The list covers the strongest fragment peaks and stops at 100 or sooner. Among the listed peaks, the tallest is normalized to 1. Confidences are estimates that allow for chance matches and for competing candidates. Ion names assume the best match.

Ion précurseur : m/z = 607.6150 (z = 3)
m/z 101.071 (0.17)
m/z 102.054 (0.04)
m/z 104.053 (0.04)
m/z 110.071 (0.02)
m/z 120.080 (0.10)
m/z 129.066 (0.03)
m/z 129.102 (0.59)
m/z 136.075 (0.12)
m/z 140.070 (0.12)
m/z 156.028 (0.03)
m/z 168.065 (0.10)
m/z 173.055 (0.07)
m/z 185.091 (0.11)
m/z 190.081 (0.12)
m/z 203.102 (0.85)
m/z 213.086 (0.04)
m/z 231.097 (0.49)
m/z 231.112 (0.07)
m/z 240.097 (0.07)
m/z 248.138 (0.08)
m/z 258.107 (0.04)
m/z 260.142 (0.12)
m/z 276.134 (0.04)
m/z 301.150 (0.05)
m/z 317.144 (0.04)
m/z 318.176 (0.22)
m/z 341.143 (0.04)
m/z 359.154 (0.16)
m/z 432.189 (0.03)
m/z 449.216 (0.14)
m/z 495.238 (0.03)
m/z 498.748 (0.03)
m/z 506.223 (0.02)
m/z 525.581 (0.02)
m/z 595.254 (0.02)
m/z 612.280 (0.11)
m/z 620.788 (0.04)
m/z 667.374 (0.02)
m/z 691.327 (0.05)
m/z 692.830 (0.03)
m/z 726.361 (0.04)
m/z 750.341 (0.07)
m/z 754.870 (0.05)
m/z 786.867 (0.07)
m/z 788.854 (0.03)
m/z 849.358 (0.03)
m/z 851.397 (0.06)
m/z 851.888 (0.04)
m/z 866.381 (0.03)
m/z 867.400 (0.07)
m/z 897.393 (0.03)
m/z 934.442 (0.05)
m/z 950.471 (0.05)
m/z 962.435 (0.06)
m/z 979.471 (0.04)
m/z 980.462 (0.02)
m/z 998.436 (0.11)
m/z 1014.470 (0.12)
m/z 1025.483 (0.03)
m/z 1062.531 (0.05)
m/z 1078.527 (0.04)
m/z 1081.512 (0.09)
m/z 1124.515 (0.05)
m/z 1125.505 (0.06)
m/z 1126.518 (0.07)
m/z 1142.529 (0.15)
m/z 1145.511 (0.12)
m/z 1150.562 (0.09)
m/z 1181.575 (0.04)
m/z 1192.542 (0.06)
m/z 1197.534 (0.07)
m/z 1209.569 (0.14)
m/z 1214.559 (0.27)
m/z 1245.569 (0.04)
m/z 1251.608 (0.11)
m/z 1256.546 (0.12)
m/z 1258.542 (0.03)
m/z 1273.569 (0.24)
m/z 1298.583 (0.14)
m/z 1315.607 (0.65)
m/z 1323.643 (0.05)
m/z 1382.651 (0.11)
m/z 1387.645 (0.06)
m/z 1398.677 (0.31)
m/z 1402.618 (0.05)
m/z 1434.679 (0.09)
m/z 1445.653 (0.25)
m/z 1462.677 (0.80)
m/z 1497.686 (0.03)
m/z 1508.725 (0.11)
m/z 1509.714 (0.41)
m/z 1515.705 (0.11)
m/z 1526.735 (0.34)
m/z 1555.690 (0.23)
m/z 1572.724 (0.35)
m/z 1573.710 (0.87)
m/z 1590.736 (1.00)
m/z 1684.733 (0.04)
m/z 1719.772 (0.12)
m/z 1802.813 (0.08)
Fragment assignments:
  1590.736 y13
  1573.710 y13-NH3
  203.102 a2
  1462.677 y12
  1315.607 y11
  231.097 b2
  1572.724 y13-H2O
  1526.735 y13-CH4SO
  1398.677 y12-CH4SO
  1214.559 y10
  1445.653 y12-NH3
  318.176 y3
  101.071 Imm-Q
  359.154 b3
  1298.583 y11-NH3
  449.216 y4
  260.142 int MK
  190.081 y2
  1719.772 y14
  136.075 Imm-Y
  1251.608 y11-CH4SO
  612.280 y5
  120.080 Imm-F
  1150.562 y10-CH4SO
  248.138 int QF-CO
  1126.518 y9-H2O isotope
  786.867 y13-H2O++
  173.055 y2-NH3
  1197.534 y10-NH3
  240.097 int EQ-H2O
  1125.505 y9-H2O
  301.150 y3-NH3
  341.143 b3-H2O
  276.134 int QF
  104.053 Imm-M
  213.086 b2-H2O
  979.471 y8-NH3
  258.107 int EQ
  102.054 Imm-E
  498.748 y8++
  432.189 y4-NH3
  595.254 y5-NH3
  506.223 b4
Match: TEQFTAM(+15.99)RDLYMKNG, probability 0.99
Elemental formula: C77H121N21O26S2; Mass error: -0.1 ppm; Cleavages seen: 10 of 14; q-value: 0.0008; Order taken from the database: A6-M7, R8-L10, N14-G15

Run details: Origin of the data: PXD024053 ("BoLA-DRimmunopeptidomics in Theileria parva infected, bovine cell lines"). Taxon: Bos taurus. Protease: none.